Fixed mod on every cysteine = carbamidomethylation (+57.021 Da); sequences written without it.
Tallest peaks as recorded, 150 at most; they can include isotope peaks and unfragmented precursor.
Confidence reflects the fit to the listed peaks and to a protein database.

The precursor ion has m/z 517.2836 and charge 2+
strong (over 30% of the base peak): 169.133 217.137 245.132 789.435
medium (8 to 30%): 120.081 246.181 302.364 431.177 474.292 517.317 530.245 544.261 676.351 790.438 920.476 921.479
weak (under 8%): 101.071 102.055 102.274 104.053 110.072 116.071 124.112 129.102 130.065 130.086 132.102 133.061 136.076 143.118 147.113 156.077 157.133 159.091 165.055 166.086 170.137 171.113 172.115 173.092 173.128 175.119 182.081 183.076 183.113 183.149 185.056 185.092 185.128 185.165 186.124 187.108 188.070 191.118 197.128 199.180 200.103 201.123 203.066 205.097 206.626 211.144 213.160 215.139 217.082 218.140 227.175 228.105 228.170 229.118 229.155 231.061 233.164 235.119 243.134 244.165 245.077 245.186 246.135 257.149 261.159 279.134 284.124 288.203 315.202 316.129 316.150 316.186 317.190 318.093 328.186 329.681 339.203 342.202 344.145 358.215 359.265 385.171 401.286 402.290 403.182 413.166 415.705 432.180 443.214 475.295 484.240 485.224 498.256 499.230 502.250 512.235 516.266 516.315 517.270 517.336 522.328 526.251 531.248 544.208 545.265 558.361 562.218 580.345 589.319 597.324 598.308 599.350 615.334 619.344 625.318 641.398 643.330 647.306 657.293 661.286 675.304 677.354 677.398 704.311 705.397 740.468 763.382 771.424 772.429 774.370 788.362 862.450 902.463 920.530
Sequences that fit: {"IMLSDDLVK": 0.99}
Monoisotopic mass: 1032.5525 Da
Mass error: +0.1 ppm
Precursor neutral mass: 1032.553 Da
Peak assignments:
104.053,imm. M
129.102,y1-18
130.086,y1-17
147.113,y1
173.128,internal LS-28
183.113,internal LS-18
185.056,internal SD-18
185.165,internal LV-28
201.123,internal LS
203.066,internal SD
213.160,internal LV
217.137,a2
218.140,a2 iso1
228.170,y2-18
229.118,internal DL
229.155,y2-17
231.061,internal DD
245.132,b2
246.135,b2 iso1
246.181,y2
316.150,internal LSD
318.093,internal SDD
328.186,internal DLV
344.145,internal DDL
358.215,b3
359.265,y3
431.177,internal LSDD
432.180,internal LSDD iso1
443.214,internal DDLV
474.292,y4
475.295,y4 iso1
589.319,y5
647.306,a6
657.293,b6-18
675.304,b6
676.351,y6
677.354,y6 iso1
771.424,y7-18
772.429,y7-18 iso1
789.435,y7
790.438,y7 iso1
902.463,y8-18
920.476,y8
921.479,y8 iso1

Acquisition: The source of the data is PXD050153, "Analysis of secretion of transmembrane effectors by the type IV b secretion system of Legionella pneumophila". In terms of species, the sample is from Legionella pneumophila. Sucrose gradient membrane fractionation into 12 fractions, optional 8 M urea extraction, SDS-PAGE, in-gel trypsin/chymotrypsin digestion; Easy-nLC 1200 reversed phase 57 or 87 min gradient, Q Exactive HF data-dependent HCD. The digesting enzyme was trypsin. Tandem mass spectra were obtained by HCD.